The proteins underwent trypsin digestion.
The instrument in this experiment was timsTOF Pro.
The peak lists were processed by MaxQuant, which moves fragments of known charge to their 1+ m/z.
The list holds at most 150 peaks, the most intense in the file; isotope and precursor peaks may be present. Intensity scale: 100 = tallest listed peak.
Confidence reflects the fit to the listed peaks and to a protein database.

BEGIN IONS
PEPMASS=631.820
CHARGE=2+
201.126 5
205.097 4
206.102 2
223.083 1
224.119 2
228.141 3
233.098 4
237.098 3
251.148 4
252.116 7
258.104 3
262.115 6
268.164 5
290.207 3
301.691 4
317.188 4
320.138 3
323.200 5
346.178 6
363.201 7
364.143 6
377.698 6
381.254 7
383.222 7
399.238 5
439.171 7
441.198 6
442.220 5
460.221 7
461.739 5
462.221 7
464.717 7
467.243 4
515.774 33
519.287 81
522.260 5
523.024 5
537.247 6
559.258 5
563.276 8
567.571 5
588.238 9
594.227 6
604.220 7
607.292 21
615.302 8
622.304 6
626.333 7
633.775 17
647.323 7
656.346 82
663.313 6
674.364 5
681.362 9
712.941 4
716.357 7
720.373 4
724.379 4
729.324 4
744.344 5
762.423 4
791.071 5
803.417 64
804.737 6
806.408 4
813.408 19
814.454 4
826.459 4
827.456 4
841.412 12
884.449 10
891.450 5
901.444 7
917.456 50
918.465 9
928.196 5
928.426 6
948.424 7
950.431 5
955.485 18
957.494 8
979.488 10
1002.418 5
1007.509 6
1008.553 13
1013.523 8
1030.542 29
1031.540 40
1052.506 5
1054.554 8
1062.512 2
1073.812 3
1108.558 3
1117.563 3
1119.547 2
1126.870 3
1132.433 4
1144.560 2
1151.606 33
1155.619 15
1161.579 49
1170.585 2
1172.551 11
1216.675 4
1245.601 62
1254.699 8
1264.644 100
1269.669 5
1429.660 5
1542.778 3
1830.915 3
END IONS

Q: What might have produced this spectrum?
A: TMLNFHGVSTR (0.99)

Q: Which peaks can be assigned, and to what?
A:
a2: 205.097
b2: 233.098
b3: 346.178
y3: 363.201
b4: 460.221
y9^2: 515.774
y5: 519.287
b5: 607.292
y6: 656.346
a6: 716.357
b6: 744.344
y7: 803.417
y8: 917.456
y8+i: 918.465
y9-NH3: 1013.523
y9: 1030.542
y10-NH3: 1144.560
y10: 1161.579